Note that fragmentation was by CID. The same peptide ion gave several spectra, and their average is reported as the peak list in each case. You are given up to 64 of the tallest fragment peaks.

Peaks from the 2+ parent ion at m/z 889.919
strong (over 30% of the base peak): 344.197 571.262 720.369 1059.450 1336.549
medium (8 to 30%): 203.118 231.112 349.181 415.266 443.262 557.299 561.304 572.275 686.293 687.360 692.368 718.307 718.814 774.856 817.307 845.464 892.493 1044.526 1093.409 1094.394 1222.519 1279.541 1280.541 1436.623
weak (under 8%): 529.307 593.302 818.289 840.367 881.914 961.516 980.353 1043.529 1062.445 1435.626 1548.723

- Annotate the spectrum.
  571.262,y5
686.293,y6 +D
1059.450,y9 +PFE
1222.519,y10 +Y
1279.541,y11 +G
1336.549,y12 +G
1435.626,y13 +V
718.307,y13^2
1548.723,y14 +L
774.856,y14^2
840.367,y15^2 +M
231.112,b2 +VM
344.197,b3 +L
443.262,b4 +V
557.299,b6 +GG
720.369,b7 +Y
203.118,a2
415.266,a4
529.307,a6
692.368,a7
572.275,y5 M+1
718.814,y13^2 M+1
1280.541,y11 M+1
1436.623,y13 M+1

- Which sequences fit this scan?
  VMLVGGYPFEDPDDPK
P(correct): 99%

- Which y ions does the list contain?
  y5, y6, y9, y10, y11, y12, y13, y14 and y15.